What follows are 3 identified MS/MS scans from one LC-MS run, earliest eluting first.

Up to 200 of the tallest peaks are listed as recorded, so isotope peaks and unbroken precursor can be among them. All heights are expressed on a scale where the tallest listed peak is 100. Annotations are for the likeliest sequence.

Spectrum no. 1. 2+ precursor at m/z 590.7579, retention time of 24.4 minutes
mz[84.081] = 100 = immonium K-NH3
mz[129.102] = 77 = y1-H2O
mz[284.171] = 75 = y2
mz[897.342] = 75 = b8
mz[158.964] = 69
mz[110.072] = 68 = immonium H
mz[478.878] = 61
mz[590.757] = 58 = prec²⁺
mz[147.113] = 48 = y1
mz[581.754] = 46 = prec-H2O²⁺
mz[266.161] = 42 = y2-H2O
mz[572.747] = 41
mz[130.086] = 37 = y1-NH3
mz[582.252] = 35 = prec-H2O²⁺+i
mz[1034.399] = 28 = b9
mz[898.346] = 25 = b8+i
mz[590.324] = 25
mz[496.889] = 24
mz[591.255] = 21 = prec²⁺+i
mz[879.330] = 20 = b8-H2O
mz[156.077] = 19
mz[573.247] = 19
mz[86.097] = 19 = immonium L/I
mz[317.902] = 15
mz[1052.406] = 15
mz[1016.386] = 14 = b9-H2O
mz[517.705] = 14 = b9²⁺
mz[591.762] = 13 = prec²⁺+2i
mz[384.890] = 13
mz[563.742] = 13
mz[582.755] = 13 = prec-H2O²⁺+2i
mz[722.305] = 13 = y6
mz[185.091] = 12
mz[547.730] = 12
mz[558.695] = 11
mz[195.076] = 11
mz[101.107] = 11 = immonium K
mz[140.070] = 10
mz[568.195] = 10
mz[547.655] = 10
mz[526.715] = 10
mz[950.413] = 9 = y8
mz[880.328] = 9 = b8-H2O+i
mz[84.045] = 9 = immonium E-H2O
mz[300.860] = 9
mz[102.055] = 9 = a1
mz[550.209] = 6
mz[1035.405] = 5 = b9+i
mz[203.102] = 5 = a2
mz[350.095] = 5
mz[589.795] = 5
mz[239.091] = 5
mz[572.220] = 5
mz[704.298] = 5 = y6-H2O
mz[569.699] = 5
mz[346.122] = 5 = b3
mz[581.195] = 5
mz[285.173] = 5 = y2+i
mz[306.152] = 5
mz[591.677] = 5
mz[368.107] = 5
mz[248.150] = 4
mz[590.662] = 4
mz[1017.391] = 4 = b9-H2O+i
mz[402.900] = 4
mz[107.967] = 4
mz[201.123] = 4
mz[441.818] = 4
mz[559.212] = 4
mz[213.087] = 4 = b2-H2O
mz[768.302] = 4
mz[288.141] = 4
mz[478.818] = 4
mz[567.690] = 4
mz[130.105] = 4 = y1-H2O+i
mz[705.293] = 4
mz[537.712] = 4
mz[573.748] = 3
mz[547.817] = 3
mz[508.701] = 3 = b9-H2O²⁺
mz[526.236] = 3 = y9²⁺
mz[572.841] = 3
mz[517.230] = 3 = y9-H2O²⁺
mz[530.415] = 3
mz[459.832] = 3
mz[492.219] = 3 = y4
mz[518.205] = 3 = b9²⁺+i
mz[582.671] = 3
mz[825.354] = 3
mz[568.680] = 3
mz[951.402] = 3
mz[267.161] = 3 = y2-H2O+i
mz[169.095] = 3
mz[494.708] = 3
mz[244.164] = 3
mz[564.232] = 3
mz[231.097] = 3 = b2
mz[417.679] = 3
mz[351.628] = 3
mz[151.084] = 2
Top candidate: ETDITEADHK + a sodium ion in place of a proton (+21.982 Da) (site open)
ID confidence: 90%
Competing matches: nothing close

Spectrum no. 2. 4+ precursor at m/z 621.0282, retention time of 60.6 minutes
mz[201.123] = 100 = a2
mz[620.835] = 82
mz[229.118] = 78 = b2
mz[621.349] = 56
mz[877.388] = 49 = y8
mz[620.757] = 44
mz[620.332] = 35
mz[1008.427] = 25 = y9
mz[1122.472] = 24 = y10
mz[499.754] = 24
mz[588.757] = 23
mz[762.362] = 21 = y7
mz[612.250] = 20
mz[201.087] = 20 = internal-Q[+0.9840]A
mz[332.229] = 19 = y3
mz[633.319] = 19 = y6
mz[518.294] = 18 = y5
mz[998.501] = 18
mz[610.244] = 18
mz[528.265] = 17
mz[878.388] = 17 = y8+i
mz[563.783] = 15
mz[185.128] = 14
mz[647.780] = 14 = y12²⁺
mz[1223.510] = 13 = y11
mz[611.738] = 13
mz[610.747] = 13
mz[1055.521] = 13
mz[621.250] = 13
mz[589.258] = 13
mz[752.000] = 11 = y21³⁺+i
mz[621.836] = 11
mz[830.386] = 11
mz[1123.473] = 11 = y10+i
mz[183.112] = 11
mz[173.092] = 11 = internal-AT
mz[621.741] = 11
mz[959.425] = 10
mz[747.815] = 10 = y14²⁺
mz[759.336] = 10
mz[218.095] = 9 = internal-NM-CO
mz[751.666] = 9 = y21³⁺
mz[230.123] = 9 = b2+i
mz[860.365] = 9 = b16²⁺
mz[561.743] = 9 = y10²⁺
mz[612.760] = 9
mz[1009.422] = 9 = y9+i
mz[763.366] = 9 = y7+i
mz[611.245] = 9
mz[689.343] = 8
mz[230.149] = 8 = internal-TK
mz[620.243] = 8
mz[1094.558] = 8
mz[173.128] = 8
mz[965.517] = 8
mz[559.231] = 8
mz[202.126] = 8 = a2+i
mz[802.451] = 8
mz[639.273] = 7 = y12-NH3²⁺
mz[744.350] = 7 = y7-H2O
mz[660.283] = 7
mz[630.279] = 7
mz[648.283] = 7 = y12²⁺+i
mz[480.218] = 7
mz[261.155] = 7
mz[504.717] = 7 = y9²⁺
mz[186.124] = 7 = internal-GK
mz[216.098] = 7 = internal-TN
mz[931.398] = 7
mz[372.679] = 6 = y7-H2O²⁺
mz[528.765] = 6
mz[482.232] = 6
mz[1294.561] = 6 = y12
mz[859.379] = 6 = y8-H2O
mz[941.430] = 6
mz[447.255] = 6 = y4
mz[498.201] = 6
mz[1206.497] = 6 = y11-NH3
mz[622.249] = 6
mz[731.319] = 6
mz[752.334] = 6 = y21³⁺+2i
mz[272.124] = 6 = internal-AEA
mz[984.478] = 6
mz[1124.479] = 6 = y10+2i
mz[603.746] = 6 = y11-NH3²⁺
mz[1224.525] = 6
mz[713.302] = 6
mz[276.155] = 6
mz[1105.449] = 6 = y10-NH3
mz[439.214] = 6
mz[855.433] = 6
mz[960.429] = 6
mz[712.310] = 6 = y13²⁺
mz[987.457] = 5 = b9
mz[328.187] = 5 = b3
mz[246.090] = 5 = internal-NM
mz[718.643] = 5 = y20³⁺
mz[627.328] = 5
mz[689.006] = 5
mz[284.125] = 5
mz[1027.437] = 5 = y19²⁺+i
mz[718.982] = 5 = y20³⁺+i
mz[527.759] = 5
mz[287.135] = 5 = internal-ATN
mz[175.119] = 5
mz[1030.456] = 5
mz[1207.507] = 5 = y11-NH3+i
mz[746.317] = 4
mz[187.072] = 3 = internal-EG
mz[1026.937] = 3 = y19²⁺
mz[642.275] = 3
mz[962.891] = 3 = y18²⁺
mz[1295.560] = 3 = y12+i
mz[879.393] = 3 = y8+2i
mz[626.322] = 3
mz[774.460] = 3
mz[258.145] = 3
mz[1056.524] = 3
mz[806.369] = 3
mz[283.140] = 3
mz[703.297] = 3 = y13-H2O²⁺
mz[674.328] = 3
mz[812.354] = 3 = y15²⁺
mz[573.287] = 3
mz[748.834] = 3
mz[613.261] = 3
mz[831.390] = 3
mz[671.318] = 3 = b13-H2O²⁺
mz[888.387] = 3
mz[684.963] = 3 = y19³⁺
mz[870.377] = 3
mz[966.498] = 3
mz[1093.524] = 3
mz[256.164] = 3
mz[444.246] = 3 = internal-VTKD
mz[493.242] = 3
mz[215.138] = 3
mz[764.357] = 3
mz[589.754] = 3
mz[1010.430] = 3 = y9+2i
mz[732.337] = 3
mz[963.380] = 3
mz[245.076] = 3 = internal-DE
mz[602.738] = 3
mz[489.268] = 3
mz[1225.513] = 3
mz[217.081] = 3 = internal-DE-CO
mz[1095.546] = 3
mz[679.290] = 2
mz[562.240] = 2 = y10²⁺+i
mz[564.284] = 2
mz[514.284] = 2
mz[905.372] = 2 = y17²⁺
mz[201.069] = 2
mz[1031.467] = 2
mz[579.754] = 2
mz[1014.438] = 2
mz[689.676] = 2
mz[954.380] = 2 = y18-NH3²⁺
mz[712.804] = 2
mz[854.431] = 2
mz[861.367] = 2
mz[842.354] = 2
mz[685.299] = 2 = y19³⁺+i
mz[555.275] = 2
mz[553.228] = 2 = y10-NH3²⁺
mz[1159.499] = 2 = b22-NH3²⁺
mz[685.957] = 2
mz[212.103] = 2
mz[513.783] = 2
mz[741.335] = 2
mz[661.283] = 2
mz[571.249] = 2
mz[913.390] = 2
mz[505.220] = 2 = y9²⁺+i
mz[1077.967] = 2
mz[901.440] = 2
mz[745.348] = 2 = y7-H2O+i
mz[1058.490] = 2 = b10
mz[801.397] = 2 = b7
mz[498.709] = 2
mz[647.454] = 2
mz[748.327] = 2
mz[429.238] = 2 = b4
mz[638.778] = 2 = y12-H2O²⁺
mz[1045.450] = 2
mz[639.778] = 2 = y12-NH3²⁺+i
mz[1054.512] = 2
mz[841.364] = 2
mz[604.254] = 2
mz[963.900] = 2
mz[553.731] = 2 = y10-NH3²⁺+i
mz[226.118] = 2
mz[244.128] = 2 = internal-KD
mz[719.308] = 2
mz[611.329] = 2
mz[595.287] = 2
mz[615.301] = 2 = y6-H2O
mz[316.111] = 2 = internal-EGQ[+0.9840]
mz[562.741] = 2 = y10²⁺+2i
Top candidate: VEVTKDEGQ[+0.9840]AEATNMDEDADGKK
ID confidence: 95%
Competing matches: nothing close
Calculated mass: 2480.0861 Da

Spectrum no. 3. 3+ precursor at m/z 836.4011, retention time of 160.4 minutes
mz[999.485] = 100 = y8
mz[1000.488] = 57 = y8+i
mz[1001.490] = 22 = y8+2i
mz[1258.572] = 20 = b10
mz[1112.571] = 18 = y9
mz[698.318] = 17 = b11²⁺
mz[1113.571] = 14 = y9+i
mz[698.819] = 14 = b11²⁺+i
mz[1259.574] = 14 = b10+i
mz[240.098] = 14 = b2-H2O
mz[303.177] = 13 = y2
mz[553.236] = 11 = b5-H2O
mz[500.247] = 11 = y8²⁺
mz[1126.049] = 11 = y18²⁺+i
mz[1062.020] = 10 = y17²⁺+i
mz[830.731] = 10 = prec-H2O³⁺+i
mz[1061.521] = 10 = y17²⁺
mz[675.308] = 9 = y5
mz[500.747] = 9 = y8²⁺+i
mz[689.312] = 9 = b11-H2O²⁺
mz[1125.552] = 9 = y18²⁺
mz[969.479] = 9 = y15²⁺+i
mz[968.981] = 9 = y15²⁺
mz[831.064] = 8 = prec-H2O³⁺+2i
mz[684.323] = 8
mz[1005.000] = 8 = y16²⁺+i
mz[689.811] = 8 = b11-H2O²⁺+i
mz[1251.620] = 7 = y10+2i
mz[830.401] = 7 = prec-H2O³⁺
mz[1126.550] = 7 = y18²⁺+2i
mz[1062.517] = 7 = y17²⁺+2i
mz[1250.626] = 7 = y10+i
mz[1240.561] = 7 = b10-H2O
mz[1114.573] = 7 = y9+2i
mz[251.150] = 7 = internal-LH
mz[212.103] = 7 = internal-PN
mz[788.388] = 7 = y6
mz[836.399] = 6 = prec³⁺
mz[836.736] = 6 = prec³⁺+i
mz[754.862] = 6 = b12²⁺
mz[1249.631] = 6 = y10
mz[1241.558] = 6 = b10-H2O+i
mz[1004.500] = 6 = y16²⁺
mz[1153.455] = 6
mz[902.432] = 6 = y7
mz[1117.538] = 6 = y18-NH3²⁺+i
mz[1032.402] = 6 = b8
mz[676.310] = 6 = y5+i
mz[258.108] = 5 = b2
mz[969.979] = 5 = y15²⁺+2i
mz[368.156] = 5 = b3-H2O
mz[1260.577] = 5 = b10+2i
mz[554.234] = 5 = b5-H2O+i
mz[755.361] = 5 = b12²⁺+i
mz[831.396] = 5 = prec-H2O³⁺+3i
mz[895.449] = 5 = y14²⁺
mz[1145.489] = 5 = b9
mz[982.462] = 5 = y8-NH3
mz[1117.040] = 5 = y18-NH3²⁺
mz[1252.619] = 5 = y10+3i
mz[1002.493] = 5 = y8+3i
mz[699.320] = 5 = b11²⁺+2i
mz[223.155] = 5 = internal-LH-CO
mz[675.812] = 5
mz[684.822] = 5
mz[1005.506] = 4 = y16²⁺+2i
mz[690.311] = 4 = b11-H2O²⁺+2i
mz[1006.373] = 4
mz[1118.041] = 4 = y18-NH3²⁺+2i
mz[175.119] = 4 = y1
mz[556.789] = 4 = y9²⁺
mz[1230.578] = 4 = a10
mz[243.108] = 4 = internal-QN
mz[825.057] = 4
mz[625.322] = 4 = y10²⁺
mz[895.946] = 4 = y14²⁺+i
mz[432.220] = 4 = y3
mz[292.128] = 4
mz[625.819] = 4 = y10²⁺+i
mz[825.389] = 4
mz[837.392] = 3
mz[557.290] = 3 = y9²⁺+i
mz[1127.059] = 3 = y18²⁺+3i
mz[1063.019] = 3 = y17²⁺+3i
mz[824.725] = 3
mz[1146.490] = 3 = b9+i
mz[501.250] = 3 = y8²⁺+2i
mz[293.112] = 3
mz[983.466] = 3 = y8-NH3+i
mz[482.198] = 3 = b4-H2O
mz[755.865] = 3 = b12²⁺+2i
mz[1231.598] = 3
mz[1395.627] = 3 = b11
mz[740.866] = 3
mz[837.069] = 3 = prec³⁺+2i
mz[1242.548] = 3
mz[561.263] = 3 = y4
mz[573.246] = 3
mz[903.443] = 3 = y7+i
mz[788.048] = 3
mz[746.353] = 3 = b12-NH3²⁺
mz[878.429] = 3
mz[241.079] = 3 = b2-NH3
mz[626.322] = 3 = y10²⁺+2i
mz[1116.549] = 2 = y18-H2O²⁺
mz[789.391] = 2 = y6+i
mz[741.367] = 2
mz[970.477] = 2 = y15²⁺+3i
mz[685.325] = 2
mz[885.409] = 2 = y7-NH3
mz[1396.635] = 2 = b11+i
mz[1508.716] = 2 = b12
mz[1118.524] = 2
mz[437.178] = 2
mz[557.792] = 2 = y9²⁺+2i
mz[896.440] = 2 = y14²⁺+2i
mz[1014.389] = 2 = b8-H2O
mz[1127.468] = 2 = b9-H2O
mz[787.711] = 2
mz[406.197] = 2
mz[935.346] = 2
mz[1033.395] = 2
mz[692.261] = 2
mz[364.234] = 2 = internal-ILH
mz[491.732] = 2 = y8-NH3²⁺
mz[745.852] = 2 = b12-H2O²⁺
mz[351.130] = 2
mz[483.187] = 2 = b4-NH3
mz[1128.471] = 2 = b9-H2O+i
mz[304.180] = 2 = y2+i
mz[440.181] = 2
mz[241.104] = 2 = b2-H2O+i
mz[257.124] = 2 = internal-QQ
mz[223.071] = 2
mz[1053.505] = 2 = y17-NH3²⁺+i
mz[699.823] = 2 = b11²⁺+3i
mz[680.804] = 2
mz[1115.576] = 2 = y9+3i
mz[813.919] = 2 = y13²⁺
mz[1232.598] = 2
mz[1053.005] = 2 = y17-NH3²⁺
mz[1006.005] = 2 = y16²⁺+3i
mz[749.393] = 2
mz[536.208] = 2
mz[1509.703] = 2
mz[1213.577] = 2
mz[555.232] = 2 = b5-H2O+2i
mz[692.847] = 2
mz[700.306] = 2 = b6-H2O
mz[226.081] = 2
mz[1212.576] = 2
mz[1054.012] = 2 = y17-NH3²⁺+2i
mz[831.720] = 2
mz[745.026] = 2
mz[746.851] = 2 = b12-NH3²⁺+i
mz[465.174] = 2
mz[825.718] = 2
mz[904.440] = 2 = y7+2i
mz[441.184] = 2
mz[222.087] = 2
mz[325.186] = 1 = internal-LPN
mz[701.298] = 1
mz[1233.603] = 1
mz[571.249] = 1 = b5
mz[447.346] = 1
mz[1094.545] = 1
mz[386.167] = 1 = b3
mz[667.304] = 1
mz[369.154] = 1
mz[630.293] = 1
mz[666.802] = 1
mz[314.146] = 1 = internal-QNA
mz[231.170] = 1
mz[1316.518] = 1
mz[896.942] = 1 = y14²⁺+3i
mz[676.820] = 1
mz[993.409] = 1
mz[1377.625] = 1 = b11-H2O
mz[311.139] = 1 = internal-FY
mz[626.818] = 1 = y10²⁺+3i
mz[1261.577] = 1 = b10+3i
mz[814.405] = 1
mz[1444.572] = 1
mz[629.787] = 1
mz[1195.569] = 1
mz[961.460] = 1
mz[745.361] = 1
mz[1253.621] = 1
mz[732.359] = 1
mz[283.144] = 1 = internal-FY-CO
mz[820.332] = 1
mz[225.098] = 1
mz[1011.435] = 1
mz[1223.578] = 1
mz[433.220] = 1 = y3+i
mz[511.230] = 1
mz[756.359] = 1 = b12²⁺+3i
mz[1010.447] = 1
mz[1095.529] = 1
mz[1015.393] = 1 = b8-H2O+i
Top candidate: EQQNAFYEILHLPNLNEEQR, carrying a sodium ion in place of a proton (+21.982 Da) at an undetermined site
ID confidence: 90%
Competing matches: nothing close
Source protein: Immunoglobulin G-binding protein A (spa, P38507)

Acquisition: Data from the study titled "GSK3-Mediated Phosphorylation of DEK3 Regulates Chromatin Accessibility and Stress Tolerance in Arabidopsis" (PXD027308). This sample is of Arabidopsis thaliana origin. The study asks how GSK3 (ASKβ/AtSK31)-mediated phosphorylation of the chromatin protein DEK3 at T313 changes nuclear DEK3 protein complexes in Arabidopsis. GFP immunoprecipitations from cross-linked nuclear extracts of seedlings expressing wild-type DEK3-GFP, phospho-null T313A or phospho-mimic T313D DEK3-GFP were compared with untagged Col-0 controls, in three batches. Conditions of this sample: material: seedling nuclei; time: 10 days old; genotype: DEK3 T313D-GFP (phospho-mimic); treatment: GFP immunoprecipitation; extract: anti-GFP pull-down of cross-linked nuclear extract. The peptides result from digestion with trypsin. Fragment spectra were generated by HCD and measured on Q Exactive.